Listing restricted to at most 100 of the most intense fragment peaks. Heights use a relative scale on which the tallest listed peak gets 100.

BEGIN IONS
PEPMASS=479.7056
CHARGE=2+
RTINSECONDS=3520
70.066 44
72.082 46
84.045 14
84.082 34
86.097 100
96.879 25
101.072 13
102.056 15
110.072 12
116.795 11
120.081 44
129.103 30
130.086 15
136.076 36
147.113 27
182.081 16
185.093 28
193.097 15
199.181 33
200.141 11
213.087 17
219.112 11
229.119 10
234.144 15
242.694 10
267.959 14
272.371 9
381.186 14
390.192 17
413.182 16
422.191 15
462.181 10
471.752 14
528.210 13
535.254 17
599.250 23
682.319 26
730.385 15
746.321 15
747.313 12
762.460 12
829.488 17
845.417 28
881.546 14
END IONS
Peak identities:
y1	147.11
y2	234.14
y3	381.19
y4	528.21
y5	599.25
y6	746.32
y7++	422.19
b2	213.09
y1-H2O	129.10
y1-NH3	130.09
y5-CH4SO	535.25
y6-CH4SO	682.32
y7-CH4SO++	390.19
b4-H2O	413.18
a2	185.09
imm. P	70.07
imm. K-NH3	84.08
imm. F	120.08
Proposed peptide: DPFAM(+15.99)M(+15.99)SK, 0.99
Modified residues: oxidation on M5 and oxidation on M6; Molecular formula: C40H63N9O14S2; Calculated mass: 957.3936 Da; Precursor mass error: +3.2 ppm; Cleavages seen: 7 of 7; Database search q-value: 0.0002; From protein: Protein translocation protein SEC63 (SEC63, P14906); Location: 486-493; Taxon: Saccharomyces cerevisiae; Neutral mass: 957.397 Da

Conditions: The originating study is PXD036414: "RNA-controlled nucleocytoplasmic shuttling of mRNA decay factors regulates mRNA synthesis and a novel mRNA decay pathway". Species of origin: Saccharomyces cerevisiae. FLAG-tagged Xrn1 interactome affinity purified from yeast, separated by SDS-PAGE, in-gel trypsin digestion, LC-MS/MS on Q Exactive. Sample conditions: treatment: anti-FLAG pull-down (bait Xrn1-FLAG); extract: SDS-PAGE in-gel tryptic digest. The peptides come from proteins digested with trypsin. The spectra come from Q Exactive, and fragmentation was by HCD.